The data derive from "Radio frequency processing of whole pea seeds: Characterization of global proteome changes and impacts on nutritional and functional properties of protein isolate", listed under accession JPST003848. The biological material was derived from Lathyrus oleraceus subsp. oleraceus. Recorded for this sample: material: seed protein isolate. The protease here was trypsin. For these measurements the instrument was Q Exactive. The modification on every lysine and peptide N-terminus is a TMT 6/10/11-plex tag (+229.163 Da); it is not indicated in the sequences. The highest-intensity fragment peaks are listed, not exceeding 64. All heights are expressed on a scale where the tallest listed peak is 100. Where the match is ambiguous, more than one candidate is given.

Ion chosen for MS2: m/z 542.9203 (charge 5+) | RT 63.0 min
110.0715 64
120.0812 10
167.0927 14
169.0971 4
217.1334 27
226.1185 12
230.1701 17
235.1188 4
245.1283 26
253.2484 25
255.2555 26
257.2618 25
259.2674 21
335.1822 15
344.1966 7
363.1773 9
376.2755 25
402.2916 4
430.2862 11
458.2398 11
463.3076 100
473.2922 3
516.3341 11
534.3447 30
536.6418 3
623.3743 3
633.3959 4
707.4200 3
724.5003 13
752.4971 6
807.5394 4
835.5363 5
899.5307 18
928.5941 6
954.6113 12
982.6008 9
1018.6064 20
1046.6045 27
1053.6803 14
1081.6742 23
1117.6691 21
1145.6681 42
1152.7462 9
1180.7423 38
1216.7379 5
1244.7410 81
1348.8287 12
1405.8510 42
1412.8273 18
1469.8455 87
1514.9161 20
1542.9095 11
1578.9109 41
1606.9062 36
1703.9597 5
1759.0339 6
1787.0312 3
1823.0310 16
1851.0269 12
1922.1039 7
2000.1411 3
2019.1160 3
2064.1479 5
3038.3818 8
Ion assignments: 376.2755 [y1], 463.3076 [y2], 534.3447 [y3], 752.4971 [b5], 899.5307 [b6], 1046.6045 [b7], 1145.6681 [b8], 1244.7410 [b9], 1412.8273 [b11], 1469.8455 [b12], 1606.9062 [b13], 1703.9597 [b14], 1851.0269 [b15], 2064.1479 [b17], 516.3341 [y3-H2O], 835.5363 [b6-CH4SO], 982.6008 [b7-CH4SO], 1081.6742 [b8-CH4SO], 1180.7423 [b9-CH4SO], 1348.8287 [b11-CH4SO], 1405.8510 [b12-CH4SO], 1542.9095 [b13-CH4SO], 1787.0312 [b15-CH4SO], 2000.1411 [b17-CH4SO], 724.5003 [a5], 1018.6064 [a7], 1117.6691 [a8], 1216.7379 [a9], 1578.9109 [a13], 1823.0310 [a15], 169.0971 [PA internal], 217.1334 [PF-CO internal], 226.1185 [PAG internal], 235.1188 [HP internal], 245.1283 [PF internal], 344.1966 [PFV internal], 363.1773 [PAGH internal], 458.2398 [PFVN internal], 110.0715 [H immonium], 120.0812 [F immonium], 230.1701 [whole tag]
Rank 1: LRPGVM[Oxidation]FVVPAGHPFVNIASK
Est. probability: 99%
Calculated monoisotopic mass: 2709.5558 Da
Mass error: +3.4 ppm
Bond coverage: 14 of 20
Organism: Pisum sativum
Observed mass: 2709.565 Da